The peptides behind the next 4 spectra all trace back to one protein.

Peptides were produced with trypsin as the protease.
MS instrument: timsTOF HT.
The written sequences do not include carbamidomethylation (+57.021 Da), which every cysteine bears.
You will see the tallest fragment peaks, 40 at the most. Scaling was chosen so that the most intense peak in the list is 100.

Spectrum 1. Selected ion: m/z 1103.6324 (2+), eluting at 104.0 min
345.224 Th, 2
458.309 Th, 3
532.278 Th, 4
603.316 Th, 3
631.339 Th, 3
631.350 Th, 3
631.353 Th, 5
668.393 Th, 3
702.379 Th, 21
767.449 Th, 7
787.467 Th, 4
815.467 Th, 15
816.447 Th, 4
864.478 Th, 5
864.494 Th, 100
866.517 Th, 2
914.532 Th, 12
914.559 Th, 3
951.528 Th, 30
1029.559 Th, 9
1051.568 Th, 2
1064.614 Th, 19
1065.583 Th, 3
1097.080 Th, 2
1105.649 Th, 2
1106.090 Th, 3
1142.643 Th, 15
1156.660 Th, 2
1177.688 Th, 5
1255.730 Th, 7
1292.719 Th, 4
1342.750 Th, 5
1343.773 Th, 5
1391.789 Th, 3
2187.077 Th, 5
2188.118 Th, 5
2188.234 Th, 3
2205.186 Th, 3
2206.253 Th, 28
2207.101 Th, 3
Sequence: VFVGEVAIVDIISPPPDIGIR (prob. 99%)
Annotation: {"y3": 345.224, "y4": 458.309, "b5": 532.278, "b6": 631.350, "b7": 702.379, "y7": 767.449, "a8": 787.467, "b8": 815.467, "y8": 864.494, "b9": 914.532, "y9": 951.528, "b10": 1029.559, "y10": 1064.614, "b11": 1142.643, "y11": 1177.688, "b12": 1255.730, "y12": 1292.719, "b13": 1342.750, "y13": 1391.789, "precursor": 2206.253}

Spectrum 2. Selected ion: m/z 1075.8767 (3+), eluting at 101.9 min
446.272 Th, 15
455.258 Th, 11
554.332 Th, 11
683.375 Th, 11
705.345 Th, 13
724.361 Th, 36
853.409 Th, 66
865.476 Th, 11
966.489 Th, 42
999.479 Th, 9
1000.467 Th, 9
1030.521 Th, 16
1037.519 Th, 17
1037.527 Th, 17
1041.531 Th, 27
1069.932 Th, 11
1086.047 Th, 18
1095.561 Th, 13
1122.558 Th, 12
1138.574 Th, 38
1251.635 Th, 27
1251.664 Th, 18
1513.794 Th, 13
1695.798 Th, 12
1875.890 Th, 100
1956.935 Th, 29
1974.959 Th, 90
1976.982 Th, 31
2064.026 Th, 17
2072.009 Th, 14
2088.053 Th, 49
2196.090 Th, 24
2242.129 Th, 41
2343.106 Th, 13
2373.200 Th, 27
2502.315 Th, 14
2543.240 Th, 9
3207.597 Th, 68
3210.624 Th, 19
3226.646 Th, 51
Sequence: VAGGVAVESLM(ox)NPSVNGNYVITALEYDLASR (prob. 99%)
Annotation: {"y4": 446.272, "b6": 455.258, "b7": 554.332, "b8": 683.375, "y6": 724.361, "y7": 853.409, "b10-H2O": 865.476, "y8": 966.489, "b11": 1030.521, "y9": 1037.527, "y19++": 1041.531, "y10": 1138.574, "y11": 1251.664, "y13": 1513.794, "b18-NH3": 1695.798, "b19": 1875.890, "b20-H2O": 1956.935, "b20": 1974.959, "y19-H2O": 2064.026, "b21": 2088.053, "y20": 2196.090, "b23-H2O": 2242.129, "y21": 2343.106, "b24": 2373.200, "y23": 2543.240}

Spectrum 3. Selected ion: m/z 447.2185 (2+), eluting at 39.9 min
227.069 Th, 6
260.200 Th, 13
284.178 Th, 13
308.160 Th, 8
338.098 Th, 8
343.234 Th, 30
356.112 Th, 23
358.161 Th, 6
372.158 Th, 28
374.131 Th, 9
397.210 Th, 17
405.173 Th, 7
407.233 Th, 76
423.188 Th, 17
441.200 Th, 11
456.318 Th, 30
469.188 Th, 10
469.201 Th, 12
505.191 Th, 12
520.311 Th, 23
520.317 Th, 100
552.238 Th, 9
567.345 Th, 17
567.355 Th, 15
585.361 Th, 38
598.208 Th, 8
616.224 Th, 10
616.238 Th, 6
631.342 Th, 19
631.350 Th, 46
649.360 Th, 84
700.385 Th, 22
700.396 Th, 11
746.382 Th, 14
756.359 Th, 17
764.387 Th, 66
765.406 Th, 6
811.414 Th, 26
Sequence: EDELM(ox)IK (prob. 99%)
Annotation: {"b2-H2O": 227.069, "y2": 260.200, "y3-CH4SO": 343.234, "b3-H2O": 356.112, "internal-DEL": 358.161, "y3": 407.233, "y4-CH4SO": 456.318, "y4": 520.317, "y5-CH4SO": 585.361, "b5-H2O": 616.224, "y5-H2O": 631.350, "y5": 649.360, "y6-CH4SO": 700.385, "y6-H2O": 746.382, "y6": 764.387}

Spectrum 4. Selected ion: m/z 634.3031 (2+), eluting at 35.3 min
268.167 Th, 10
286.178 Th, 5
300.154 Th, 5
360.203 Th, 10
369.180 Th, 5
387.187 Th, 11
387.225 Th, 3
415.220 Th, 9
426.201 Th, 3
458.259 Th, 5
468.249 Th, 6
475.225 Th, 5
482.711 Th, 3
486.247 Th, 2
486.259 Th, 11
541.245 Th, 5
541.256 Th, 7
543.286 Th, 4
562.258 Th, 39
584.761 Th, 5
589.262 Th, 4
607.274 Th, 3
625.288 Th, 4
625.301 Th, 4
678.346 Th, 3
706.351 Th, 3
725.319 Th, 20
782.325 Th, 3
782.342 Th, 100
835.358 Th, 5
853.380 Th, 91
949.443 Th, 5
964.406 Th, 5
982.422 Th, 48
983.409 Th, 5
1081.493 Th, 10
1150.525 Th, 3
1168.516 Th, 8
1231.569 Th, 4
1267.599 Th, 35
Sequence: VSVEAGYSDQGR (prob. 99%)
Annotation: {"b3-H2O": 268.167, "b3": 286.178, "internal-VEA": 300.154, "y3": 360.203, "internal-SVEA": 387.187, "a4": 387.225, "b4": 415.220, "a5": 458.259, "b5-H2O": 468.249, "y4": 475.225, "y9-H2O++": 482.711, "b5": 486.259, "y10++": 541.245, "b6": 543.286, "y5": 562.258, "y11++": 584.761, "precursor-H2O++": 625.288, "a7": 678.346, "b7": 706.351, "y6": 725.319, "y7": 782.342, "y8-H2O": 835.358, "y8": 853.380, "y9-H2O": 964.406, "y9": 982.422, "y10": 1081.493, "y11-H2O": 1150.525, "y11": 1168.516, "precursor": 1267.599}

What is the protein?
Phage protein (A0A6M4B7D8, Pseudomonas phage).

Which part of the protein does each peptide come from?
EDELMIK (72-78), VSVEAGYSDQGR (79-90), VFVGEVAIVDIISPPPDIGIR (96-116), VAGGVAVESLMNPSVNGNYVITALEYDLASR (243-273).

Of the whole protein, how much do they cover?
71 of 287 residues, which is 25%.